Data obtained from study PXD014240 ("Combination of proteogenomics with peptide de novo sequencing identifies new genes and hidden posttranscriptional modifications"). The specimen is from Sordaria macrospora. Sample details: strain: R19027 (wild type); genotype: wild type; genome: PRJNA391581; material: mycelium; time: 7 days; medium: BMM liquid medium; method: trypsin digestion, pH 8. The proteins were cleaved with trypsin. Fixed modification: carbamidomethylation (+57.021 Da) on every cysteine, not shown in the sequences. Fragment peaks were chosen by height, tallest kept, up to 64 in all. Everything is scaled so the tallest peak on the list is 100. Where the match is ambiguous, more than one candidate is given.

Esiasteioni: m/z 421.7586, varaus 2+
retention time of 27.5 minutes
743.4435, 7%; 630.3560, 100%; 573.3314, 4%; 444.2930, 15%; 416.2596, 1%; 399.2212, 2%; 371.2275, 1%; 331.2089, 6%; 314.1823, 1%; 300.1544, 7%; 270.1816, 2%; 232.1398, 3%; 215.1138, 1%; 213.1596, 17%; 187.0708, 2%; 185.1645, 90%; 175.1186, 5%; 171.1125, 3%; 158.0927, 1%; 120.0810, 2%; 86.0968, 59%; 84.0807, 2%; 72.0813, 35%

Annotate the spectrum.
  175.12 y(1)
  232.14 y(2)
  331.21 y(3)
  444.29 y(4)
  573.33 y(5)
  630.36 y(6)
  743.44 y(7)
  213.16 b(2)
  270.18 b(3)
  399.22 b(4)
  158.09 y(1)-NH3
  215.11 y(2)-NH3
  314.18 y(3)-NH3
  185.16 a(2)
  371.23 a(4)
  171.11 int. IG
  187.07 int. GE
  300.15 int. IGE
  72.08 V immonium
  86.10 L/I immonium

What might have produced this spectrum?
VIGEIVGR
ID confidence: high, 99%
Alternatives: none found

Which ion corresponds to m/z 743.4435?
The signal at m/z 743.4435 corresponds to y(7), namely the last 7 residues (IGEIVGR), charge 1+.

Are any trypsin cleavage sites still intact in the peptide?
No missed sites.

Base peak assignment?
The peak at m/z 630.3560 is assigned to y(6), which represents the last 6 residues (GEIVGR), charge 1+.

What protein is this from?
aldehyde dehydrogenase (NAD(+)) (SMACR_01396, A0A8S8ZVP3), residues 234 to 241.